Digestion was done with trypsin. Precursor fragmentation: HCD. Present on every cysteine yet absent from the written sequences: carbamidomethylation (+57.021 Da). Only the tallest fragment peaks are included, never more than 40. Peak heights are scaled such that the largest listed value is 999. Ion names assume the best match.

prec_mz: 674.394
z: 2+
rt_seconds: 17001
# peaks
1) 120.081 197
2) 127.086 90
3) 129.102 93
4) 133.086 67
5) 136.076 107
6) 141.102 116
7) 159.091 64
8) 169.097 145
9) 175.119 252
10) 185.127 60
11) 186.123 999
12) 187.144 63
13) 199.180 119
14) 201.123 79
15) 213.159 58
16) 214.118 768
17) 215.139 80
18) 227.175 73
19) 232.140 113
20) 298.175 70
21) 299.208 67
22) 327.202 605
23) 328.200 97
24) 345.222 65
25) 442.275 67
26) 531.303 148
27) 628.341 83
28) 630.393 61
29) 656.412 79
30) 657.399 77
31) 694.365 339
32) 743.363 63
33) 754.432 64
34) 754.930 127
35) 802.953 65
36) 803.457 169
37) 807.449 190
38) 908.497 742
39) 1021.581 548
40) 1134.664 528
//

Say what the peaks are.
186.123 (a2); 214.118 (b2); 908.497 (y7); 327.202 (b3); 1021.581 (y8); 1134.664 (y9); 694.365 (y5); 175.119 (y1); 807.449 (y6); 531.303 (y4); 199.180 (internal LI-CO); 232.140 (y2); 136.076 (imm Y); 328.200 (y3-NH3); 215.139 (internal IT); 227.175 (internal LI); 299.208 (a3); 345.222 (y3); 159.091 (imm W); 187.144 (internal IT-CO); 213.159 (internal VL)

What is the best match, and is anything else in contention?
#1 NVLITLYWLGR, probability 99%

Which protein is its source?
LIM domain only protein 7 (LMO7, Q8WWI1), residues 168 to 178.